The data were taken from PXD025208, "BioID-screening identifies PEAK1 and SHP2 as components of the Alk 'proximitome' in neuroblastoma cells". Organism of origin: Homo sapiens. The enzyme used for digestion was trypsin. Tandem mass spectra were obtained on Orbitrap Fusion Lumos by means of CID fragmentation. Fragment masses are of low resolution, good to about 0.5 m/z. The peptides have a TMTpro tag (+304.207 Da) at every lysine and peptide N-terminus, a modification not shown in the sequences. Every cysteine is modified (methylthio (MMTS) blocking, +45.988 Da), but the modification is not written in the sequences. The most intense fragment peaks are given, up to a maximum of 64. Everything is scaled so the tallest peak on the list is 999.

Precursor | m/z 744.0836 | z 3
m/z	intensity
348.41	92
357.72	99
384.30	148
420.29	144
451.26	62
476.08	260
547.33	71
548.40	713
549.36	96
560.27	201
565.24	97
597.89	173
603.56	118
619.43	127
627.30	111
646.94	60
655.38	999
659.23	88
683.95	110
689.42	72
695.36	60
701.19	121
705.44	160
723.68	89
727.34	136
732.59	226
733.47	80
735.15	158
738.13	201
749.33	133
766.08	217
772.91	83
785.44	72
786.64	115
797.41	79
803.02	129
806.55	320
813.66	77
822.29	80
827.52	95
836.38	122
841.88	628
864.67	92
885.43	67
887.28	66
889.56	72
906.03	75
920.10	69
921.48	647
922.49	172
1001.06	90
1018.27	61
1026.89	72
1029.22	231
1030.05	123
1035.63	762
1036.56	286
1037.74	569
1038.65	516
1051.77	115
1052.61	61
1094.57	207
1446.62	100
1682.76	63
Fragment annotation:
y1	451.26
y2	548.40
y3	619.43
y5	864.67
y6	921.48
y11^2	906.03
b1	420.29
b5^2	597.89
b6^2	655.38
b7^2	683.95
b8^2	749.33
b9^2	806.55
b10	1682.76
b9-H2O^2	797.41
b10^2 or y10^2	841.88
parent-H2O^3	738.13
y6+i	922.49
ID: DENKVDGMNAPK
Reliability: 99%
Modified residues: only the fixed ones
Molecular formula: C77[13C]21H163N19[15N]6O30S
Calculated monoisotopic mass: 2229.2245 Da
Matched intensity: 40%
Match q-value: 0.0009
Species: Homo sapiens
Measured neutral mass: 2229.229 Da